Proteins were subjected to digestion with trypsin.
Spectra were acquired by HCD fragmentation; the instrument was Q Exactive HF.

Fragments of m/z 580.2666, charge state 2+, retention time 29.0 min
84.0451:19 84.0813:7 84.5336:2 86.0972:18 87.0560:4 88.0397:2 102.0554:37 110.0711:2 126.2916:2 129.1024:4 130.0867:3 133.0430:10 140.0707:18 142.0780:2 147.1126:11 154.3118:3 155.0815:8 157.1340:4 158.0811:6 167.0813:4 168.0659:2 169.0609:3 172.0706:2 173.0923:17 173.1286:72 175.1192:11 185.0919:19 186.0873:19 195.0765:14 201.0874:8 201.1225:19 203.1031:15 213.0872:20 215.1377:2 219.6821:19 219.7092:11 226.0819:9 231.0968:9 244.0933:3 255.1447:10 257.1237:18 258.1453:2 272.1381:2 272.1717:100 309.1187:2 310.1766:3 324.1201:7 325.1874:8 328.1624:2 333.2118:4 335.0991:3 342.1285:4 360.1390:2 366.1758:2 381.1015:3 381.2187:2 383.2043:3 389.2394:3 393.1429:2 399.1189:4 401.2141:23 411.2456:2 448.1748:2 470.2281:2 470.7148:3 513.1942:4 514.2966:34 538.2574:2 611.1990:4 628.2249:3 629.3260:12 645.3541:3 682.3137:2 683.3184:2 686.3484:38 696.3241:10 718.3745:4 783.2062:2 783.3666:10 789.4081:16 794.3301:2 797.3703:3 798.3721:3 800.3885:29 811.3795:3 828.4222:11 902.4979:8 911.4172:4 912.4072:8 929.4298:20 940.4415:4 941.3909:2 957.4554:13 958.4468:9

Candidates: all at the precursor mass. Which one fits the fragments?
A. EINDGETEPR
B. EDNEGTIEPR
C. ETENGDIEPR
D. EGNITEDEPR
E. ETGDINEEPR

(C)
The counts of b and y ions that match are 3 for A, 4 for B, 10 for C, 3 for D and 5 for E.

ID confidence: 99%
Interpreted peaks: 84.0451 imm E-H2O; 86.0972 imm L/I; 87.0560 imm N; 88.0397 imm D; 102.0554 a1; 172.0706 internal NG; 175.1192 y1; 203.1031 a2; 213.0872 b2-H2O; 226.0819 internal EN-H2O; 231.0968 b2; 244.0933 internal EN; 255.1447 y2-NH3; 272.1717 y2; 342.1285 b3-H2O; 360.1390 b3; 383.2043 y3-H2O; 401.2141 y3; 513.1942 b5-H2O; 514.2966 y4; 628.2249 b6-H2O; 629.3260 y5; 686.3484 y6; 783.3666 y7-NH3; 800.3885 y7; 911.4172 y8-H2O; 912.4072 y8-NH3; 929.4298 y8